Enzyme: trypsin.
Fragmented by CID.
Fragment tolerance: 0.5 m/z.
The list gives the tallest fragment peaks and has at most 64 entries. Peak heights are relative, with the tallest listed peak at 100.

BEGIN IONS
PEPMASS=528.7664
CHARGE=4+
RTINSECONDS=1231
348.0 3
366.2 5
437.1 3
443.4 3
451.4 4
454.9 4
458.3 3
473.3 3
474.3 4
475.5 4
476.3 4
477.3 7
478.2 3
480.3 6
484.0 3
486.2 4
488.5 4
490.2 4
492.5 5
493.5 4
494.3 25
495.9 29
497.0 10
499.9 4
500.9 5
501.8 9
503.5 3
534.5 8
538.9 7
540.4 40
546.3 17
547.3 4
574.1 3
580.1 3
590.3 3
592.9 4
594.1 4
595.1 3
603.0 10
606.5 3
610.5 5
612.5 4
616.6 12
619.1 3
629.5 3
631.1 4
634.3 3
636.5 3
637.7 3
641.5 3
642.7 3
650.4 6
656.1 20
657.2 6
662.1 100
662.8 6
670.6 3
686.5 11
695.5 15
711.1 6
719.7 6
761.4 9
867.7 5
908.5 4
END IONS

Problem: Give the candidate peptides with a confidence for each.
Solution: KHLDTKENTHFSQPNSTK
Assignment confidence: secure, 99%

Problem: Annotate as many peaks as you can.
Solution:
ion	m/z
b4	494.3
b9(2+)	534.5
y14(3+)	540.4
y5	546.3
y5+i	547.3
b10(2+)	603.0
y16(3+) or b16-H2O(3+)	616.6
b17(3+) or y17-H2O(3+)	656.1
y17(3+)	662.1
y12-H2O(2+)	686.5
y12(2+)	695.5
y7	761.4
y8	908.5

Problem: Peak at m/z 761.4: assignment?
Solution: Assignment for m/z 761.4: y7, i.e. the last 7 residues (SQPNSTK), charge 1+.

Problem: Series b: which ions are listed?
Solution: b4, b9 and b10.

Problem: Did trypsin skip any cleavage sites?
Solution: The enzyme failed to cut after K1 and K6, giving a count of 2.